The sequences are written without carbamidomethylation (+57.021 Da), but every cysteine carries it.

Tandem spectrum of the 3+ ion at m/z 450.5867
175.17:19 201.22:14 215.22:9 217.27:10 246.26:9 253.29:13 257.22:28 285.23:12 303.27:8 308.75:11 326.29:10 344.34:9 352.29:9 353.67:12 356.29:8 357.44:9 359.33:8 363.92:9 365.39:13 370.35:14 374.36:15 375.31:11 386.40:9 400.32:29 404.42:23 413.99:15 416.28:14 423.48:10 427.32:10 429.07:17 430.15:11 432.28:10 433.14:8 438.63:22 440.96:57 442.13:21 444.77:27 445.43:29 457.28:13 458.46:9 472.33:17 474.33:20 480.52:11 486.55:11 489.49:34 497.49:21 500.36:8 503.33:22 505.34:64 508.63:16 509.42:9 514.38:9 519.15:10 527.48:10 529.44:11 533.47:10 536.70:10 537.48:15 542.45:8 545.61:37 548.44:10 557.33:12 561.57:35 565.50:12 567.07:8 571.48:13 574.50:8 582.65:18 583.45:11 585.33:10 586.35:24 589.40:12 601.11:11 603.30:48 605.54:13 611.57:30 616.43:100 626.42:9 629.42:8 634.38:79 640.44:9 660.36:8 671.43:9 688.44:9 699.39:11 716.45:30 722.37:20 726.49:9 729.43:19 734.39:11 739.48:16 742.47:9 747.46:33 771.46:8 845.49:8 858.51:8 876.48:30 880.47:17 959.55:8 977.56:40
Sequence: KMLTEIETTKR, 99%
Modified residues: none
Theoretical neutral mass: 1348.7384 Da
Mass error: -0.1 ppm
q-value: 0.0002
Precursor neutral mass: 1348.738 Da
Order not fixed by the main ion series: none
Peak annotations:
175.17  y1
285.23  y2-18
303.27  y2
374.36  y6^2
423.48  b7^2
457.28  b4-17
474.33  b4
489.49  y8^2
505.34  y4
545.61  y9^2
603.30  b5
611.57  y10^2
634.38  y5
716.45  b6
747.46  y6
845.49  b7
876.48  y7
959.55  y8-18
977.56  y8

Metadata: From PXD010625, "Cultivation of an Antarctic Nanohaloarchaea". The sample: run type: fraction series; organism: Candidatus Nanohaloarchaeum antarcticus with Halorubrum lacusprofundi (enrichment co-culture); material: cells (whole cell protein extract); extract: SDS-PAGE gel slice, in-gel trypsin digest; fraction: gel slice below 52 kDa. Peptides were produced with trypsin as the protease. Measurements were performed with Orbitrap Fusion Lumos as the instrument. Fragment tolerance: 0.5 m/z.